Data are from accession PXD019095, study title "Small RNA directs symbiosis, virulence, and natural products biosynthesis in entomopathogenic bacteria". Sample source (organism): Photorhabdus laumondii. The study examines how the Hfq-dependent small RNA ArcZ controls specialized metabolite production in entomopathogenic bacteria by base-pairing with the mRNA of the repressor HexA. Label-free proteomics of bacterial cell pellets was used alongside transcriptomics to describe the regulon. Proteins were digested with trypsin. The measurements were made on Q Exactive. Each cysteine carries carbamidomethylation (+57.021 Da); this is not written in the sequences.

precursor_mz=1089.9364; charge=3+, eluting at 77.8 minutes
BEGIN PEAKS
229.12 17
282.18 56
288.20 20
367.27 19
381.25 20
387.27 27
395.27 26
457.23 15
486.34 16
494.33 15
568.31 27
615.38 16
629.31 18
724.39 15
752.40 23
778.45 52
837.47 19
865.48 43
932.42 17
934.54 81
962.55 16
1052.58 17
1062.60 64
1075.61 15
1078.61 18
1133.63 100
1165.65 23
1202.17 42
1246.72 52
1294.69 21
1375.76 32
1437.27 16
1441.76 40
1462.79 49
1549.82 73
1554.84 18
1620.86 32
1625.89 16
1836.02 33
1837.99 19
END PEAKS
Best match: IPAIVDQQPIDGGKPIAIFESGAILTYLAEK
How sure: 99%
Competing matches: -
PTMs: none
Elemental formula: C151H243N35O45
Theoretical neutral mass: 3266.7802 Da
Error: +2.2 ppm
Intensity explained: 39%
Backbone bonds with an ion: 14 of 30
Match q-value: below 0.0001
Protein's organism: Photorhabdus laumondii
Stretches of unproven order: I1-A3, D6-Q8, P9-I10, D11-K14, P15-I16, G22-I24, T26-K31
Annotation:
b3+	282.18
a4+	367.27
PAIV internal	381.25
b4+	395.27
b5+	494.33
PIDGGK internal	568.31
y6+	724.39
y7+	837.47
b8+	865.48
b10+	1075.61
y10+	1078.61
y11+	1165.65
y23++	1202.17
y12+	1294.69
y27++	1437.27
y13+	1441.76
y14+	1554.84
y15+	1625.89
y17+	1836.02
Another precursor seems to contribute: LDLDTASSELAQGVYEVVLR [z=2] - b2+ 229.12, y2+ 288.20, y3+ 387.27, b4+ 457.23, y4+ 486.34, y5+ 615.38, b6+ 629.31, y6+ 778.45, b9+ 932.42, y8+ 934.54, y9+ 1062.60, y10+ 1133.63, y11+ 1246.72, y12+ 1375.76, y13+ 1462.79, y14+ 1549.82, y15+ 1620.86